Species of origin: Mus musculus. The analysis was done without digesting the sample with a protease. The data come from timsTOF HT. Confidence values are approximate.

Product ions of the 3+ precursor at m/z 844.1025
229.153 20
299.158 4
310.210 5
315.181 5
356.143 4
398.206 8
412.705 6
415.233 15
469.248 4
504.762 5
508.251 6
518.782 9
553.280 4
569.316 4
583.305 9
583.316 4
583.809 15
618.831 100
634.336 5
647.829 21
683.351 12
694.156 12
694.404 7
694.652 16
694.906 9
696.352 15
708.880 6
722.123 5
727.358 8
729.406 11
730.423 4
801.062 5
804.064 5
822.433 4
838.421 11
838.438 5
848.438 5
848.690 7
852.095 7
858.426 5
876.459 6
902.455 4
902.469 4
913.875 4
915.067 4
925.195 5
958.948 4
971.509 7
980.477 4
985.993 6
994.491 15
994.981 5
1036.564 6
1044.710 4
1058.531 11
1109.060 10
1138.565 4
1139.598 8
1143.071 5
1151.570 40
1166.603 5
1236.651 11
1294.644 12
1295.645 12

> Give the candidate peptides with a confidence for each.
WKPWEPLVEEPPANQWKWPI, 0.99

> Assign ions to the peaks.
229.15 [y2]; 415.23 [y3]; 729.41 [y5]; 971.51 [y7]; 1139.60 [y9]; 1236.65 [y10]; 618.83 [y10++]; 683.35 [y11++]; 902.47 [y15++]; 315.18 [b2]; 727.36 [b5]; 412.71 [b6++]; 469.25 [b7++]; 1036.56 [b8]; 518.78 [b8++]; 583.31 [b9++]; 1294.64 [b10]; 647.83 [b10++]; 696.35 [b11++]; 994.49 [b16++]; 1058.53 [b17++]; 1151.57 [b18++]; 1143.07 [b18-NH3++]; 838.42 [parent-NH3+++]; 310.21 [internal-PLV]; 356.14 [internal-EEP]; 508.25 [internal-PPANQ]; 1295.65 [b10 iso1]